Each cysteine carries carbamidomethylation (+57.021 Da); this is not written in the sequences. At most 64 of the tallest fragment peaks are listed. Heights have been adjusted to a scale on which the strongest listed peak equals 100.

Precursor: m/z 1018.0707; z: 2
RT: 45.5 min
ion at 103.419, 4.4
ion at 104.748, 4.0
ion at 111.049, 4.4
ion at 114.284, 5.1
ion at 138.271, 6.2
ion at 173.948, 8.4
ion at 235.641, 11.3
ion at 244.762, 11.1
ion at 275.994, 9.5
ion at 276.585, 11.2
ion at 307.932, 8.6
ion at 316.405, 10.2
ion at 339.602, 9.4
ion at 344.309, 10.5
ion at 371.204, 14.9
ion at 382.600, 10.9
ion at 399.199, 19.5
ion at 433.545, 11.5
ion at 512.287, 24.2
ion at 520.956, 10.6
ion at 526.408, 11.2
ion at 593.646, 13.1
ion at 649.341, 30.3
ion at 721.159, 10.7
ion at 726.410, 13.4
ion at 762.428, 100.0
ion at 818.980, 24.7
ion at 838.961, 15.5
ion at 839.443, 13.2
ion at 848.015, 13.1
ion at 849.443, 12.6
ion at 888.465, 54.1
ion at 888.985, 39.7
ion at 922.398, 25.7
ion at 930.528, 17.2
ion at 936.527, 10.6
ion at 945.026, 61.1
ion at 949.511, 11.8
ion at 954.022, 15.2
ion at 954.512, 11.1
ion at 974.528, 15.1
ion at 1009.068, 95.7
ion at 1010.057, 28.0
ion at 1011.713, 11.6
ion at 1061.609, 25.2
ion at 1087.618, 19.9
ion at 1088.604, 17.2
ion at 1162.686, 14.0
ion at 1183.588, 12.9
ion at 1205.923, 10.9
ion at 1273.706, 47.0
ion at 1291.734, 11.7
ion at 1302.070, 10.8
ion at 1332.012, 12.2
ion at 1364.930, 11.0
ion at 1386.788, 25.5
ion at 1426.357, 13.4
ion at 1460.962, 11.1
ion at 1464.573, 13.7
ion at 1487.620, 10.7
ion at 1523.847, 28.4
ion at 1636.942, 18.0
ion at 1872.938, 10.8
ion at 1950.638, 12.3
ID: GNNIIHLSVLTFHTEVLK
Estimated probability: 0.99
Other candidates: none found
Error: +0.3 ppm
Matched intensity: 55%
Cleavages seen: 10 of 17
Observed mass: 2034.127 Da
Ions assigned:
a(4)	371.204
b(4)	399.199
b(5)	512.287
b(6)	649.341
y(6)	726.410
b(7)	762.428
y(14)++	818.980
b(8)	849.443
b(16)++	888.465
b(9)-H2O	930.528
b(17)++	945.026
y(8)	974.528
precursor-H2O++	1009.068
b(10)	1061.609
y(9)	1087.618
y(11)	1273.706
b(12)-H2O	1291.734
y(12)	1386.788
y(13)	1523.847
y(14)	1636.942

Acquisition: Conditions of this sample: run type: standard. Note that fragmentation was by HCD. Sample: chemically synthesised peptides.